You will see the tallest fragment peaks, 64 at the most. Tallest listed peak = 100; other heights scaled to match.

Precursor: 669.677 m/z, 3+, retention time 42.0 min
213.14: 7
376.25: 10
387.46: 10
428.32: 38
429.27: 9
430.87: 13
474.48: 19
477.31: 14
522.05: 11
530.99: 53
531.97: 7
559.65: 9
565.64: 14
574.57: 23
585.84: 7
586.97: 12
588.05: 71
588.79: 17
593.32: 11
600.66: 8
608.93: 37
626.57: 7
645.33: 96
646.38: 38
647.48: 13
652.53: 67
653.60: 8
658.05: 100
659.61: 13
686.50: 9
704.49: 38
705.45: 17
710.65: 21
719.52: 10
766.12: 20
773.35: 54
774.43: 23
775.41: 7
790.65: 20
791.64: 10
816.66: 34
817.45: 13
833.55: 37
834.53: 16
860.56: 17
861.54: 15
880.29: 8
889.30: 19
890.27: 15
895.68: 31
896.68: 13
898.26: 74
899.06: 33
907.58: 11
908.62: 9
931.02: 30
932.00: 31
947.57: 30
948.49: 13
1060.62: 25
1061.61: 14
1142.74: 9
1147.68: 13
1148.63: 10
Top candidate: VIYTGK(ac)EGK(ac)SSQGC(cam)PIAK
Confidence: 90%
Modified residues: acetylation on K6, acetylation on K9 and carbamidomethylation on C14; Theoretical neutral mass: 2006.0143 Da; Matched intensity: 71%; Protein's organism: Homo sapiens; Residues whose order the peaks leave open: V1-I2, G5-K6, G8-K9, P15-I16
Labelled peaks: 645.33 (y6); 898.26 (y16++); 588.05 (y11++); 652.53 (y12++); 773.35 (y7); 530.99 (b9++); 428.32 (y4); 704.49 (b6); 646.38 (y6 isotope); 608.93 (b11-H2O++); 833.55 (b7); 816.66 (y15++); 895.68 (b16++); 931.02 (b17++); 947.57 (y9); 1060.62 (b9); 774.43 (y7 isotope); 574.57 (b10++); 710.65 (b13++); 790.65 (b14++); 766.12 (y14++); 474.48 (y9++); 860.56 (y8); 705.45 (b6 isotope); 834.53 (b7 isotope); 1061.61 (b9 isotope); 477.31 (b4); 430.87 (y8++); 948.49 (y9 isotope); 1147.68 (b10); 1148.63 (b10 isotope); 387.46 (y7++); 376.25 (b3); 429.27 (y4 isotope); 559.65 (y10++ or b15+++); 686.50 (b6-H2O); 213.14 (b2)

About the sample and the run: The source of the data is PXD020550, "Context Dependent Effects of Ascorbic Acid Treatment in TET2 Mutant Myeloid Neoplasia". The sample derives from Homo sapiens. The digest was prepared with trypsin. The instrument was LTQ Orbitrap Elite, and the fragmentation method was CID. Fragment tolerance: 0.5 m/z.